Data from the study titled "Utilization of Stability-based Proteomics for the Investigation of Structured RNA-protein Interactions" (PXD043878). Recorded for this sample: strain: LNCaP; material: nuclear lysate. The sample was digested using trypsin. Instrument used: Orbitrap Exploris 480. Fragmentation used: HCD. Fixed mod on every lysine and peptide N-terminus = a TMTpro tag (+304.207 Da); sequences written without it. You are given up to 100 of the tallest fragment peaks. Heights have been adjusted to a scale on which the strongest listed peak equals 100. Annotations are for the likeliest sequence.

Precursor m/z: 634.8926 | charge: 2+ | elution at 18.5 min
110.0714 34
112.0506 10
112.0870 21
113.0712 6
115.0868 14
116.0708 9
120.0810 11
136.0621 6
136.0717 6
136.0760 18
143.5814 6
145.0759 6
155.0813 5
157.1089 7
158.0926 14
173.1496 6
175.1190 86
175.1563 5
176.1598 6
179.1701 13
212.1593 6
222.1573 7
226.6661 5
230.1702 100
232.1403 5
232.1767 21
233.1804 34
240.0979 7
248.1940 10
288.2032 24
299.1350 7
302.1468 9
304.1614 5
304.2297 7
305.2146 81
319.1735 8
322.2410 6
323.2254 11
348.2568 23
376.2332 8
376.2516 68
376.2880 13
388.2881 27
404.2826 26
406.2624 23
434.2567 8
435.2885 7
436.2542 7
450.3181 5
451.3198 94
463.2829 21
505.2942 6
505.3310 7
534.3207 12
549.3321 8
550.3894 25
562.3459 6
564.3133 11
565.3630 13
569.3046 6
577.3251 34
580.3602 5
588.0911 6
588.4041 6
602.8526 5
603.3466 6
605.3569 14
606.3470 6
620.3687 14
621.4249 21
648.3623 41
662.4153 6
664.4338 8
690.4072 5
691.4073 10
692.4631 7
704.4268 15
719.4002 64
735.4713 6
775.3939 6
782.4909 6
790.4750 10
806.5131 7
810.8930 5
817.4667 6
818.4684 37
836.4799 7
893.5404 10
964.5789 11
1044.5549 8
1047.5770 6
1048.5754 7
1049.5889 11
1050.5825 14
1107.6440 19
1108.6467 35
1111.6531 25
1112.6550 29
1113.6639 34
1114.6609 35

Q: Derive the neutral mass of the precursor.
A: 1267.771 Da, from (m/z − 1.00728) × 2.

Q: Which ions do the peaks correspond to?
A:
mz,ion
451.32,y1 +K
550.39,y2 +V
621.42,y3 +A
692.46,y4 +A
893.54,y6 +SN
376.25,b1 +A
463.28,b2 +S
577.33,b3 +N
648.36,b4 +A
719.40,b5 +A
818.47,b6 +V
348.26,a1
435.29,a2
549.33,a3
620.37,a4
691.41,a5
790.48,a6
305.21,tag ion

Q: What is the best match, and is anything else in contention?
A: ASNAAVK (confidence 99%)

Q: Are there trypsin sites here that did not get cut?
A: None were missed.

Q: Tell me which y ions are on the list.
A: y1, y2, y3, y4 and y6.

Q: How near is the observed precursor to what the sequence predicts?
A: The m/z should be 634.8945 in theory, so the error is -3.1 ppm.